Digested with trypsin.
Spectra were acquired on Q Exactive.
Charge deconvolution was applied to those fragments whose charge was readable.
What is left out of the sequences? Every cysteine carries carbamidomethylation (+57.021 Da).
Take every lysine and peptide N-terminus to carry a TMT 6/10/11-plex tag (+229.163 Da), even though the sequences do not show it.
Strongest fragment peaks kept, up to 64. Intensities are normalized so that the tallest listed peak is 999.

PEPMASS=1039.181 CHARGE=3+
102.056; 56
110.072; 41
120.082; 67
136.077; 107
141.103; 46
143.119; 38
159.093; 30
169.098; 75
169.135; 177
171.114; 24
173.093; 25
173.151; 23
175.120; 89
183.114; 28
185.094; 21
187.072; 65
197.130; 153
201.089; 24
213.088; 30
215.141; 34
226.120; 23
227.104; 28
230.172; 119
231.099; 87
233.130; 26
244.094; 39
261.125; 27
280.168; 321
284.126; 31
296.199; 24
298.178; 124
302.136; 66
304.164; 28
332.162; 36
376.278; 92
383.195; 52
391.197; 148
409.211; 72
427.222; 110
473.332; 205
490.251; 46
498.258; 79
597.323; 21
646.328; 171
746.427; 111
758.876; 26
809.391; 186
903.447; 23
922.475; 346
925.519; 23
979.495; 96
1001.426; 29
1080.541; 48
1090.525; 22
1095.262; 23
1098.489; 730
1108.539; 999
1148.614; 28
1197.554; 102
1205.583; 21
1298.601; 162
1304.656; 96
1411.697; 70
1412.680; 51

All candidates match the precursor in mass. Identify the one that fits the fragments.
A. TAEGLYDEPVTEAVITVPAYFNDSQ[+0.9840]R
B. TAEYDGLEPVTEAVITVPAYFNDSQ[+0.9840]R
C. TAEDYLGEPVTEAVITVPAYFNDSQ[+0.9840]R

C: TAEDYLGEPVTEAVITVPAYFNDSQ[+0.9840]R. The b and y ions that match come to 12 for A, 13 for B and 15 for C.

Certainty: almost certain, 98%
Peak assignments:
- 102.056: imm. E
- 120.082: imm. F
- 136.077: imm. Y
- 141.103: int. PA-CO
- 143.119: int. LG-CO
- 169.098: int. PA
- 169.135: int. PV-CO
- 171.114: int. LG
- 173.093: int. AE-CO
- 175.120: y1
- 187.072: int. GE
- 197.130: int. PV
- 201.089: int. AE
- 213.088: int. TE-H2O
- 215.141: int. IT
- 227.104: int. EP
- 230.172: cleaved tag
- 231.099: int. TE
- 280.168: int. PVT-H2O
- 284.126: int. GEP
- 298.178: int. PVT
- 302.136: int. TEA
- 304.164: y2
- 332.162: int. PAY
- 383.195: int. GEPV
- 391.197: y3
- 427.222: int. EPVT
- 498.258: int. PVTEA
- 597.323: int. PVTEAV
- 646.328: b4
- 809.391: b5
- 922.475: b6
- 979.495: b7
- 1001.426: y8
- 1080.541: a8
- 1090.525: b8-H2O
- 1098.489: y9
- 1108.539: b8
- 1197.554: y10
- 1205.583: b9
- 1298.601: y11
- 1304.656: b10
- 1411.697: y12